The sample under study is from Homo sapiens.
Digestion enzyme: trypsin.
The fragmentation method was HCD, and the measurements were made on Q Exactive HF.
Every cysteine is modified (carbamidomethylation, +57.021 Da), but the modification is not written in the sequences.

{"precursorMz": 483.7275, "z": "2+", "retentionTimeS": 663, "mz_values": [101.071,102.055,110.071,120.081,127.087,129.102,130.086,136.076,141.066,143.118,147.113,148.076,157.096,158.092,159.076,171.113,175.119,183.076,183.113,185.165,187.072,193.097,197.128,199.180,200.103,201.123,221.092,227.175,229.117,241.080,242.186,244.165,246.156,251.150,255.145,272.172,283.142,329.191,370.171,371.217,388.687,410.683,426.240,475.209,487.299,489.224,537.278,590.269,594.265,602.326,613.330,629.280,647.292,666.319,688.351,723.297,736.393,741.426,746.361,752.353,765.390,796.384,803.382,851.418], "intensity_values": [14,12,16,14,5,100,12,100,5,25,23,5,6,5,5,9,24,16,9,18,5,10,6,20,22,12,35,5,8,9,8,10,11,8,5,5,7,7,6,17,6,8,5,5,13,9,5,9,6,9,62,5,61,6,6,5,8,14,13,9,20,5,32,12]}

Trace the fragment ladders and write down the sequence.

The precursor is at m/z 483.7275, its charge is 2+, and its neutral mass is 965.440 Da.

We read the y series from the C-terminus, starting from water plus a proton (19.018):
y1 175.119: +156.101 = R
y2 272.172: +97.053 = P
y3 329.191: +57.019 = G
y4 489.224: +160.033 = C(+57.02)
y5 590.269: +101.045 = T
y6 647.292: +57.023 = G
y7 746.361: +99.069 = V
y8 803.382: +57.021 = G
Whole peptide (MH+) minus the last y ion: 163.07 = Y

For the matched peptide, YGVGTCGPR, the calculated mass is 965.439 Da.

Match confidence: 99%
What each peak is: 175.119 [y1]; 272.172 [y2]; 329.191 [y3]; 489.224 [y4]; 590.269 [y5]; 647.292 [y6]; 746.361 [y7]; 803.382 [y8]; 221.092 [b2]; 158.092 [y1-NH3]; 255.145 [y2-NH3]; 629.280 [y6-H2O]; 193.097 [a2]; 475.209 [precursor-NH3++]; 136.076 [Imm-Y]